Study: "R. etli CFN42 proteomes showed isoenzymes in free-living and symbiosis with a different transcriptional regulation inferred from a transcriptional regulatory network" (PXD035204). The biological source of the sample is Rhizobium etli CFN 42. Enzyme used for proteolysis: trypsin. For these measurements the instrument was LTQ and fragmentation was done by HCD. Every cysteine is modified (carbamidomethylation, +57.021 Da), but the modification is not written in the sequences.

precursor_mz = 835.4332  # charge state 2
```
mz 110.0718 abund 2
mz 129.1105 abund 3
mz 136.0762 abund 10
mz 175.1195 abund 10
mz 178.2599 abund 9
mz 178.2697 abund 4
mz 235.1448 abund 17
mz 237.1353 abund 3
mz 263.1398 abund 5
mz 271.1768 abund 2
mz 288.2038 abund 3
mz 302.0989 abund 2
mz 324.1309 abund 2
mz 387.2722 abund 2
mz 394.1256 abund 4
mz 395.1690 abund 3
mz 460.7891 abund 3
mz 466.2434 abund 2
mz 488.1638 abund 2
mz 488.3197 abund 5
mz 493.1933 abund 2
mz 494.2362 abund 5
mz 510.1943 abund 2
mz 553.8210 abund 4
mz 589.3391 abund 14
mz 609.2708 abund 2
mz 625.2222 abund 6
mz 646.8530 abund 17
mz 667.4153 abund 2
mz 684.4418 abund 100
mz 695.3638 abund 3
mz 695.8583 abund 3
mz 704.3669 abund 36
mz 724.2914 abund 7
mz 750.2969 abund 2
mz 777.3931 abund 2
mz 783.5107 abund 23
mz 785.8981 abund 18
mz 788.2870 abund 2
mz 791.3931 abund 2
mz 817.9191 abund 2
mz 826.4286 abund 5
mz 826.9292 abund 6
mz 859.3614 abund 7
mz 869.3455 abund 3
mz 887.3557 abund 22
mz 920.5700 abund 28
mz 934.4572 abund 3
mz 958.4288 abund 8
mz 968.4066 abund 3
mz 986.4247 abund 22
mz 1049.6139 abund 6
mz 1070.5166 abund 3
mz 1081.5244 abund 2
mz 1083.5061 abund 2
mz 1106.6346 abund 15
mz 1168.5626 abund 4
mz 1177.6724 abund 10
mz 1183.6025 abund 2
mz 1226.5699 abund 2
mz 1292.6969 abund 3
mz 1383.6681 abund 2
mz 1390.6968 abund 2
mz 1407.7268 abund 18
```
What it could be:
1. VYN(+0.98)DAGEHVPVTVLR (firm, 99%)
Mods: deamidation on N3 | Theoretical neutral mass: 1668.8471 Da | Precursor error: +2.8 ppm | Share of listed intensity explained: 87% | Bond coverage: 13 of 14 | From protein: Large ribosomal subunit protein uL3 (rplC, Q2K9L6) | Protein positions: 15-29 | Neutral mass: 1668.852 Da
Fragment assignments: 684.4418 -> y6, 704.3669 -> y13^2, 920.5700 -> y8, 783.5107 -> y7, 887.3557 -> b8, 986.4247 -> b9, 1407.7268 -> y13, 785.8981 -> y14^2, 646.8530 -> y12^2, 235.1448 -> a2, 1106.6346 -> y10, 589.3391 -> y11^2, 1177.6724 -> y11, 136.0762 -> Y immonium, 175.1195 -> y1, 958.4288 -> a9, 859.3614 -> a8, 1049.6139 -> y9, 826.9292 -> precursor-H2O^2 M+1, 263.1398 -> b2, 488.3197 -> y4, 826.4286 -> precursor-H2O^2, 553.8210 -> y10^2, 394.1256 -> YN(+0.98)D internal, 695.8583 -> y13-NH3^2, 237.1353 -> HV internal, 1292.6969 -> y12, 288.2038 -> y2, 395.1690 -> AGEH internal, 460.7891 -> y8^2, 695.3638 -> y13-H2O^2, 869.3455 -> b8-H2O, 968.4066 -> b9-H2O, 750.2969 -> b7, 777.3931 -> y14-NH3^2, 387.2722 -> y3, 302.0989 -> N(+0.98)DA internal, 667.4153 -> y6-NH3, 271.1768 -> y2-NH3, 110.0718 -> H immonium, 493.1933 -> b4, 324.1309 -> GEH internal, 1390.6968 -> y13-NH3